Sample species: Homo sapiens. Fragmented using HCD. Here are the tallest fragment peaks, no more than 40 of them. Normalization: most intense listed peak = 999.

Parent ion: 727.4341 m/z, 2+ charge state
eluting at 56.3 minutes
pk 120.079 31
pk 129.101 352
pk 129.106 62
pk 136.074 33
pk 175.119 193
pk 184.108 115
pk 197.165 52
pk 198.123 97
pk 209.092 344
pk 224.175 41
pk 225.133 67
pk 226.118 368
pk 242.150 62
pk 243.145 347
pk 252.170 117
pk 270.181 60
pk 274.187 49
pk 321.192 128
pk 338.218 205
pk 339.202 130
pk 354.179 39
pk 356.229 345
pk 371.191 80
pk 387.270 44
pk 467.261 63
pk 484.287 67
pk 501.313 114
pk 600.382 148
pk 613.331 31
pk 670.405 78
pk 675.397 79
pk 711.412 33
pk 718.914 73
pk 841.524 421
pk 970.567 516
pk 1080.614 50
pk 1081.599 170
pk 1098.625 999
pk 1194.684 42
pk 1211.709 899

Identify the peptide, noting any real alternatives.
* NKLQELQVNLVR | 99%

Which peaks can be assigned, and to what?
y1 175.119, b2-H2O 225.133, b2-NH3 226.118, int(LQ) 242.150, b2 243.145, y2 274.187, b3-H2O 338.218, b3-NH3 339.202, b3 356.229, int(LQE) 371.191, y3 387.270, b4-NH3 467.261, b4 484.287, y4 501.313, y5 600.382, b5 613.331, y11²⁺ 670.405, y6-NH3 711.412, precursor-NH3²⁺ 718.914, y7 841.524, y8 970.567, y9-H2O 1080.614, y9-NH3 1081.599, y9 1098.625, y10-NH3 1194.684, y10 1211.709

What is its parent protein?
Histidine ammonia-lyase (HAL, P42357), residues 181 to 192.